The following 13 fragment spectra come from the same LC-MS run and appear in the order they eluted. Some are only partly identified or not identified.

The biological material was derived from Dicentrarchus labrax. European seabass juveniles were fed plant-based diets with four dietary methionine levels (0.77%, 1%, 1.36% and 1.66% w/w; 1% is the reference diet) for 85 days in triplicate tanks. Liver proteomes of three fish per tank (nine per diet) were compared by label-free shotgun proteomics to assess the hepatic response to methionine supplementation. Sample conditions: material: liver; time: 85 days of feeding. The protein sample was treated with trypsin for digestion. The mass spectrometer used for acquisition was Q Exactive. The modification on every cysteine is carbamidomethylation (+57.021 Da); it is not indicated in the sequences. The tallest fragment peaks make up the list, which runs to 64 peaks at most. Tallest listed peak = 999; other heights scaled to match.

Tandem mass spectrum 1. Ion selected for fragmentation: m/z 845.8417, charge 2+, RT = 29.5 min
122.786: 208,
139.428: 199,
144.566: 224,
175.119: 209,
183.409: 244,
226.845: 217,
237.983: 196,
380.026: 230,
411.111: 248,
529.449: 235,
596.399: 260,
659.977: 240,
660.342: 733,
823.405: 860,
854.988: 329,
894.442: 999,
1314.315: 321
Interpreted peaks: 175.12 [y1], 660.34 [y5], 823.41 [y6], 894.44 [y7]
Match: EDCDNYAYQTQQR
Match probability: 90%
Calculated mass: 1689.6689 Da
Mass error: -0.0 ppm
Share of listed intensity explained: 47%
Bonds covered: 4 of 12
Precursor neutral mass: 1689.669 Da
Residues whose order the peaks leave open: E1-Y6, Q9-Q12

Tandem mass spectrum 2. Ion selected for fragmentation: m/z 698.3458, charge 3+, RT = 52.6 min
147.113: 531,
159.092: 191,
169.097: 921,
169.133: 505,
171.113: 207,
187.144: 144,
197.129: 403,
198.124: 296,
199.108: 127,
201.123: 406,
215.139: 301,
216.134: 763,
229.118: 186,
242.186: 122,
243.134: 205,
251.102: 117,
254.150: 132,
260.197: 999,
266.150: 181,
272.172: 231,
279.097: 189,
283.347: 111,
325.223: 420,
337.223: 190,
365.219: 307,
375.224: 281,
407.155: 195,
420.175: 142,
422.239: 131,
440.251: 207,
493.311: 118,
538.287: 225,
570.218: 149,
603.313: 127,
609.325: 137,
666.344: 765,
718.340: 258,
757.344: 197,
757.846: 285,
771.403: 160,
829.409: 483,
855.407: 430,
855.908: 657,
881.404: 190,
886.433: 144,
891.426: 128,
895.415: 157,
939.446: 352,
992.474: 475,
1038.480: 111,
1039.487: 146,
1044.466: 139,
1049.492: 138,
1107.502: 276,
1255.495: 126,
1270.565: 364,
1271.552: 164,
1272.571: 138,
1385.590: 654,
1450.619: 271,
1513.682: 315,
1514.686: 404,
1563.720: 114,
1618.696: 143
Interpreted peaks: 147.11 [y1], 260.20 [y2], 375.22 [y3], 538.29 [y4], 609.33 [y5], 666.34 [y6], 829.41 [y7], 992.47 [y8], 1107.50 [y9], 1270.57 [y10], 1385.59 [y11], 1513.68 [y12], 757.34 [y12^2], 855.41 [y14^2], 939.45 [y16^2], 216.13 [b2], 242.19 [y2-18], 198.12 [b2-18], 199.11 [b2-17], 169.10 [internal-PA], 169.13 [internal-PV-28], 197.13 [internal-PV], 201.12 [internal-DI-28], 229.12 [internal-DI], 251.10 [internal-DY-28], 266.15 [internal-PAP], 279.10 [internal-DY], 325.22 [internal-PVK], 365.22 [internal-PAPV], 407.16 [internal-GAYD], 440.25 [internal-PVKD], 493.31 [internal-PAPVK], 603.31 [internal-PVKDY], 718.34 [internal-PVKDYD], 757.85 [y12^2 isotope], 855.91 [y14^2 isotope], 1514.69 [y12 isotope]
Match: SKPAPVKDYDYYGAYDIK
Match probability: 99%
Calculated mass: 2092.0153 Da
Mass error: +0.1 ppm
Share of listed intensity explained: 76%
Bonds covered: 14 of 17
Precursor neutral mass: 2092.016 Da
Residues whose order the peaks leave open: S1-K2, P3-A4, P5-V6

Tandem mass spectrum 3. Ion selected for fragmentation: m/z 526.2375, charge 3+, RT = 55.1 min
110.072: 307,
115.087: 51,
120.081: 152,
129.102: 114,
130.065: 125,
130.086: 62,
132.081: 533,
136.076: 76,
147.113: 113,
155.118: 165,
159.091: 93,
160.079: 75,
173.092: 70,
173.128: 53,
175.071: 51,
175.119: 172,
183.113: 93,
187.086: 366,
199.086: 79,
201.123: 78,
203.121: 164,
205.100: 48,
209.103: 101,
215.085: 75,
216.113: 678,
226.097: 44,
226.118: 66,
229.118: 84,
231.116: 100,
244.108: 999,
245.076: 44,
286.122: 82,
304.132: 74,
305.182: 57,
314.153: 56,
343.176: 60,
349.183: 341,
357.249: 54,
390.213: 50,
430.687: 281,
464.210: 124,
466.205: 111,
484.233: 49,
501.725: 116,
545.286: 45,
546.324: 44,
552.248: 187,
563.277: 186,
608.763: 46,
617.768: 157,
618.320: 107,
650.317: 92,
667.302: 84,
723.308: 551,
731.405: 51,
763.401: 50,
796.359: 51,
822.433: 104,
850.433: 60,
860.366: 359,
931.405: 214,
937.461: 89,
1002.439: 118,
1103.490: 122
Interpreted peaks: 175.12 [y1], 349.18 [y3], 464.21 [y4], 563.28 [y5], 723.31 [y6], 860.37 [y7], 430.69 [y7^2], 931.41 [y8], 466.21 [y8^2], 1002.44 [y9], 501.73 [y9^2], 1103.49 [y10], 552.25 [y10^2], 617.77 [y11^2], 667.30 [y12^2], 244.11 [b2], 343.18 [b3], 608.76 [y11-18^2], 226.10 [b2-18], 216.11 [a2], 173.09 [internal-TA], 175.07 [internal-SS], 203.12 [internal-VM-28], 209.10 [internal-AH], 231.12 [internal-VM], 286.12 [internal-MTA-18], 304.13 [internal-MTA], 110.07 [imm H], 159.09 [imm W]
Match: GWVMTAAHCVDSSR
Match probability: 99%
Calculated mass: 1575.6922 Da
Mass error: -1.0 ppm
Share of listed intensity explained: 64%
Bonds covered: 11 of 13
Precursor neutral mass: 1575.691 Da
Residues whose order the peaks leave open: G1-W2

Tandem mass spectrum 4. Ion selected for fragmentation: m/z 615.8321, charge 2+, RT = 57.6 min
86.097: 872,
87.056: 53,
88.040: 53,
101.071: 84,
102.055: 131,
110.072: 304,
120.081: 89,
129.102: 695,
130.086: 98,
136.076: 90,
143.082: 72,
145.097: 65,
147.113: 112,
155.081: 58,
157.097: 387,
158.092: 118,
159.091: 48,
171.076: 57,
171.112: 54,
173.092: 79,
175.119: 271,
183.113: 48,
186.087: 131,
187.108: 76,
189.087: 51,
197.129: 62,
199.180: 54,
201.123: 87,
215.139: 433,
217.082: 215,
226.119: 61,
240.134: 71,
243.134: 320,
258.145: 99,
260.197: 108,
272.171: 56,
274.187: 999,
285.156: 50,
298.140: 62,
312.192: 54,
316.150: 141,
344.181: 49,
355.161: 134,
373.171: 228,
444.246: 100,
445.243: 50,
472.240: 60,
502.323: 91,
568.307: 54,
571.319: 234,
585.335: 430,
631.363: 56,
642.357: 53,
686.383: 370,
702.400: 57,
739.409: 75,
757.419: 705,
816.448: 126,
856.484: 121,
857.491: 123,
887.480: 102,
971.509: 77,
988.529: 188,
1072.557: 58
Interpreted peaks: 147.11 [y1], 260.20 [y2], 502.32 [y4], 631.36 [y5], 702.40 [y6], 816.45 [y7], 887.48 [y8], 444.25 [y8^2], 988.53 [y9], 243.13 [b2], 344.18 [b3], 129.10 [y1-18], 130.09 [y1-17], 971.51 [y9-17], 215.14 [a2], 86.10 [imm L/I], 87.06 [imm N], 102.06 [imm E]
Match: LETANAELELK
Match probability: 99%
Calculated mass: 1229.6503 Da
Mass error: -0.6 ppm
Share of listed intensity explained: 35%
Bonds covered: 8 of 10
Precursor neutral mass: 1229.650 Da
Residues whose order the peaks leave open: L1-E2, L8-E9

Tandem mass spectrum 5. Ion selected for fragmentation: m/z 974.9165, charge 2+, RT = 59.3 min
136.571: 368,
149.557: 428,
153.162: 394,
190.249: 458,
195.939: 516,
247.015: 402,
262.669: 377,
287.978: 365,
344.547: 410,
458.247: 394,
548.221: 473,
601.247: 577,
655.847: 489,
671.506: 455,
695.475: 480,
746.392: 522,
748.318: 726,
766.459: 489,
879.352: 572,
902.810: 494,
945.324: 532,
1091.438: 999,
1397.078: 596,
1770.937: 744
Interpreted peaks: 601.25 [y4], 748.32 [y5], 879.35 [y6], 1091.44 [y8]
Match: EATDKGQQPDMFYCMK
Match probability: 90%
Calculated mass: 1947.8165 Da
Mass error: +1.0 ppm
Share of listed intensity explained: 23%
Bonds covered: 4 of 15
Precursor neutral mass: 1947.818 Da
Residues whose order the peaks leave open: E1-Q8, P9-D10, Y13-K16

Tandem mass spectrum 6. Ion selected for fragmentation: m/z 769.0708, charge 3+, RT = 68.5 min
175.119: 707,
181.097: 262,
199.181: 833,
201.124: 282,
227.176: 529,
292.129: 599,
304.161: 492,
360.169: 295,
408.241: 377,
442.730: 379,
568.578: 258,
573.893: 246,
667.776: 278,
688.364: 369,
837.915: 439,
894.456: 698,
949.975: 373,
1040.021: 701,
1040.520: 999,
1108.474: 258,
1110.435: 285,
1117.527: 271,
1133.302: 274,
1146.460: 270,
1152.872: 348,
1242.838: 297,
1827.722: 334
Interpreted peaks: 175.12 [y1], 304.16 [y2], 408.24 [y6^2], 837.92 [y13^2], 894.46 [y14^2], 1040.02 [y16^2], 227.18 [b2], 688.36 [b11^2], 949.98 [y15-17^2], 199.18 [a2], 292.13 [internal-YQ], 1040.52 [y16^2 isotope]
Match: ILYQLQETEKEDIIREER
Match probability: 90%
Calculated mass: 2304.1961 Da
Mass error: -2.4 ppm
Share of listed intensity explained: 62%
Bonds covered: 7 of 17
Precursor neutral mass: 2304.191 Da
Residues whose order the peaks leave open: Y3-Q4, Q6-E11, I13-E16

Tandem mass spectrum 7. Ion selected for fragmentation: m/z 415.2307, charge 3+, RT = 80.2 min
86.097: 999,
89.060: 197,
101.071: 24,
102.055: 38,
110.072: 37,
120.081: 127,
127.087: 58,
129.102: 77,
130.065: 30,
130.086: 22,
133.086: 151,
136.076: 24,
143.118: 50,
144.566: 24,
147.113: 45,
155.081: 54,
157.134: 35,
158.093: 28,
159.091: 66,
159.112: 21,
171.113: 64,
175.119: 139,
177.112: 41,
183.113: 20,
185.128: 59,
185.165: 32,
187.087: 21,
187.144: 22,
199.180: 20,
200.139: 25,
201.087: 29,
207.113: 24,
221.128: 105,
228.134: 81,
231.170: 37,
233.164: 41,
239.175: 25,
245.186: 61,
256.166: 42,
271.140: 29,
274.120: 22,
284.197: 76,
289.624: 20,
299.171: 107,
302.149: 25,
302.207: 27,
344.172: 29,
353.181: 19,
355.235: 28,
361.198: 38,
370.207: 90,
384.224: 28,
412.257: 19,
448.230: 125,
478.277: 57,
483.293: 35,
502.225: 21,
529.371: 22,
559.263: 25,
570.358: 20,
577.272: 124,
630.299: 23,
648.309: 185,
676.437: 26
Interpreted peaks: 175.12 [y1], 361.20 [y2], 448.23 [y3], 577.27 [y4], 648.31 [y5], 228.13 [b2], 299.17 [b3], 370.21 [b4], 483.29 [b5], 158.09 [y1-17], 344.17 [y2-17], 559.26 [y4-18], 630.30 [y5-18], 353.18 [b4-17], 200.14 [a2], 157.13 [internal-AI-28], 185.13 [internal-AI], 201.09 [internal-AE], 256.17 [internal-AAI], 271.14 [internal-QAA], 274.12 [internal-SW], 384.22 [internal-QAAI], 86.10 [imm L/I], 101.07 [imm Q], 102.06 [imm E], 159.09 [imm W]
Match: VQAAIIAESWR
Match probability: 99%
Calculated mass: 1242.6721 Da
Mass error: -1.4 ppm
Share of listed intensity explained: 58%
Bonds covered: 9 of 10
Precursor neutral mass: 1242.670 Da
Residues whose order the peaks leave open: V1-Q2

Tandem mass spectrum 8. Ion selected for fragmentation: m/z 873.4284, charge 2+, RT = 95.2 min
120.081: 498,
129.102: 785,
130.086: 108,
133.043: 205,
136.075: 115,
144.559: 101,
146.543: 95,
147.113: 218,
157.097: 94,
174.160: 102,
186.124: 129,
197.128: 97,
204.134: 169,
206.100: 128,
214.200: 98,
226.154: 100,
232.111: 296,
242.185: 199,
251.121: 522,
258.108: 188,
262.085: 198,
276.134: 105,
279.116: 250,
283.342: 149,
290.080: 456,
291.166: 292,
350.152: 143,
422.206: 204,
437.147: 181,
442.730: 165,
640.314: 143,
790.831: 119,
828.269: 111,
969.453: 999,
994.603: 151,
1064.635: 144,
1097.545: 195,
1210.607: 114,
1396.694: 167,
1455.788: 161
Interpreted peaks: 147.11 [y1], 204.13 [y2], 291.17 [y3], 422.21 [y4], 640.31 [y6], 969.45 [y9], 1097.55 [y10], 1396.69 [y13], 279.12 [b2], 350.15 [b3], 129.10 [y1-18], 130.09 [y1-17], 186.12 [y2-18], 251.12 [a2], 226.15 [internal-KP], 242.19 [internal-LK], 258.11 [internal-AGE], 276.13 [internal-FAG], 120.08 [imm F]
Match: MFAGELKPTMAFMSGK
Match probability: 99%
Calculated mass: 1744.8351 Da
Mass error: +4.1 ppm
Share of listed intensity explained: 62%
Bonds covered: 9 of 15
Precursor neutral mass: 1744.842 Da
Residues whose order the peaks leave open: M1-F2, G4-L6, P8-M10, A11-F12

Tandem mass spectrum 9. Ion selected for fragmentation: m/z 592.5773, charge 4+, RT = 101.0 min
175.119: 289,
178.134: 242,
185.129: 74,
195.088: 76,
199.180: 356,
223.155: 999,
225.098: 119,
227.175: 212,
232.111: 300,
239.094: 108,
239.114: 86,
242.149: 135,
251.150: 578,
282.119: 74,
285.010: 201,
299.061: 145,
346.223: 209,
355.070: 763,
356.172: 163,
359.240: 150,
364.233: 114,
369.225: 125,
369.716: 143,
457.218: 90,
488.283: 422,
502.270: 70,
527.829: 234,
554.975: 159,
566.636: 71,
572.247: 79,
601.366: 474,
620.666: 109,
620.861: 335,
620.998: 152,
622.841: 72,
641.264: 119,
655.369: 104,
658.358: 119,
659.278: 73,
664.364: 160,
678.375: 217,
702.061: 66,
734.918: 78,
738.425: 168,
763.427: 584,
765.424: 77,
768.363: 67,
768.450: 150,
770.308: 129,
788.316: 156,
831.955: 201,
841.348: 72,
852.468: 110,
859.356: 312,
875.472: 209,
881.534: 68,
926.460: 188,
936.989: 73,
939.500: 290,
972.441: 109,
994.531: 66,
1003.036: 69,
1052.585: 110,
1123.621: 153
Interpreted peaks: 175.12 [y1], 359.24 [y3], 488.28 [y4], 601.37 [y5], 738.43 [y6], 369.72 [y6^2], 852.47 [y7], 939.50 [y8], 1052.59 [y9], 1123.62 [y10], 251.15 [b2], 364.23 [b3], 765.42 [b8], 502.27 [b10^2], 622.84 [b12^2], 658.36 [b13^2], 936.99 [y18-18^2], 346.22 [b3-18], 223.16 [a2], 282.12 [internal-GSH]
Match: HILLGSGSHTLQALSNHLEALR
Match probability: 99%
Calculated mass: 2366.2819 Da
Mass error: -0.8 ppm
Share of listed intensity explained: 38%
Bonds covered: 13 of 21
Precursor neutral mass: 2366.280 Da
Residues whose order the peaks leave open: H1-I2, L4-S8, H9-T10, L11-Q12, A20-L21

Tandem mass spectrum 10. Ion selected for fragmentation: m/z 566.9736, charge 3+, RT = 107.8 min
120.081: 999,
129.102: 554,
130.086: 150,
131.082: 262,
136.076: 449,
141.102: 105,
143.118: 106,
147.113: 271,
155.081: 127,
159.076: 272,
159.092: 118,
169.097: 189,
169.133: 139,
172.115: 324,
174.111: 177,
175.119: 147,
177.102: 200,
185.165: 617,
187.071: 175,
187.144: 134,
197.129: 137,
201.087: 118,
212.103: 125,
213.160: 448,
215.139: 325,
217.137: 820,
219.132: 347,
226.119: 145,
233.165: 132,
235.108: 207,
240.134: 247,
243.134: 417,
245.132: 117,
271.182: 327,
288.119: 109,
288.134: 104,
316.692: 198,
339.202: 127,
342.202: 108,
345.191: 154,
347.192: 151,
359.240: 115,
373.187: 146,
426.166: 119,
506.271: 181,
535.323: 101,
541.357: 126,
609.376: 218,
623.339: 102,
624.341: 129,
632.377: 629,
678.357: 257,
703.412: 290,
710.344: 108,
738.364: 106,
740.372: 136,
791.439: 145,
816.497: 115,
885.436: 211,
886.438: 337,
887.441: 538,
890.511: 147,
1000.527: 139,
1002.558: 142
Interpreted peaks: 147.11 [y1], 535.32 [y5], 632.38 [y6], 316.69 [y6^2], 703.41 [y7], 816.50 [y8], 1002.56 [y10], 159.08 [b2], 288.12 [b3], 129.10 [y1-18], 130.09 [y1-17], 131.08 [a2], 226.12 [internal-PAG], 240.13 [internal-APA], 339.20 [internal-PAAV], 373.19 [internal-PAGF], 120.08 [imm F]
Match: SAEAPAAVGELAPAGFLK
Match probability: 90%
Calculated mass: 1697.8988 Da
Mass error: +0.1 ppm
Share of listed intensity explained: 32%
Bonds covered: 8 of 17
Precursor neutral mass: 1697.899 Da
Residues whose order the peaks leave open: S1-A2, A4-V8, G9-E10, A14-L17

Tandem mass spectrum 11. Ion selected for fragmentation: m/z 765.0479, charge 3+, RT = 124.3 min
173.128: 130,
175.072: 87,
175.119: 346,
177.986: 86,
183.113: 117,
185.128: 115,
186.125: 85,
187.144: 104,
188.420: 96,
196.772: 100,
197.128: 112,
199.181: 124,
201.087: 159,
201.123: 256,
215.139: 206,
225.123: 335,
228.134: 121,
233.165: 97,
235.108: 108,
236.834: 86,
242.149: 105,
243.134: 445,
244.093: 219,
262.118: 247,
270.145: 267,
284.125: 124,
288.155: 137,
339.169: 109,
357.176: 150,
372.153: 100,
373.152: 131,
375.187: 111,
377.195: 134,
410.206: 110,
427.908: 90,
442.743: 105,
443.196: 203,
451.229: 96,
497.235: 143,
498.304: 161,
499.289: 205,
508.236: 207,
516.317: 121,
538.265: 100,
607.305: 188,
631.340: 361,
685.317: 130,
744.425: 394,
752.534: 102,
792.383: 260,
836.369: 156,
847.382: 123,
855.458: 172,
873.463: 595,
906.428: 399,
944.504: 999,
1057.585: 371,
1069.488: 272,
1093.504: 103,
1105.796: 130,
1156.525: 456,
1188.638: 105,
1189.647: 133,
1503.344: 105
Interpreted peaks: 516.32 [y4], 631.34 [y5], 744.43 [y6], 873.46 [y7], 944.50 [y8], 1057.59 [y9], 175.07 [b2], 288.16 [b3], 375.19 [b4], 847.38 [b9], 498.30 [y4-18], 499.29 [y4-17], 855.46 [y7-18], 270.15 [b3-18], 357.18 [b4-18], 372.15 [internal-DQQ]
Match: SSLSSAQADFNQLAELDQQIK
Match probability: 99%
Calculated mass: 2292.1234 Da
Mass error: -0.7 ppm
Share of listed intensity explained: 36%
Bonds covered: 10 of 20
Precursor neutral mass: 2292.122 Da
Residues whose order the peaks leave open: S5-D9, F10-Q12, Q18-K21

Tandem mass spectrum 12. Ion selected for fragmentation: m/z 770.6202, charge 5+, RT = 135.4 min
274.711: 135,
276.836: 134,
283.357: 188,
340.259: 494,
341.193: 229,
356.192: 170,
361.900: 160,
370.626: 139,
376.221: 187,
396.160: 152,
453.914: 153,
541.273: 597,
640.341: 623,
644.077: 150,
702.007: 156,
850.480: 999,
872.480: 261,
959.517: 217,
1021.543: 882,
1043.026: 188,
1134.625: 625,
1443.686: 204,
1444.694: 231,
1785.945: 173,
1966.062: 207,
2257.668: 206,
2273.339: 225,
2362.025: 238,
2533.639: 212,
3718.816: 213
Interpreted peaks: 341.19 [y3], 541.27 [y5], 640.34 [y6], 850.48 [y8], 1021.54 [y10], 1134.63 [y11], 340.26 [b3], 376.22 [internal-IVY]
Match: LLIVYPWTQRHFATFGNLSTNAAILGNPLVAEHGK
Match probability: 60%
Precursor neutral mass: 3848.065 Da

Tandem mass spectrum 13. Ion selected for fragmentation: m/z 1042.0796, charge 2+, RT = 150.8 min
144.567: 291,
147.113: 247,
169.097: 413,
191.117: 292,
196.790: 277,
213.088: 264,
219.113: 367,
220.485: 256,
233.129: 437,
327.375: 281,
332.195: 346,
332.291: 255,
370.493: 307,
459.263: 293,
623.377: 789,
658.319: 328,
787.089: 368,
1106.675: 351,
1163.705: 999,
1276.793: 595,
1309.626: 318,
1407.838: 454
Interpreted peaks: 147.11 [y1], 623.38 [y5], 1106.68 [y10], 1163.71 [y11], 1276.79 [y12], 1407.84 [y13], 658.32 [b7-18]
Match: TGVTGPYMLGTGLLVYLLSK
Match probability: 90%
Calculated mass: 2082.1435 Da
Mass error: +0.6 ppm
Share of listed intensity explained: 44%
Bonds covered: 6 of 19
Precursor neutral mass: 2082.145 Da
Residues whose order the peaks leave open: T1-Y7, T11-V15, Y16-S19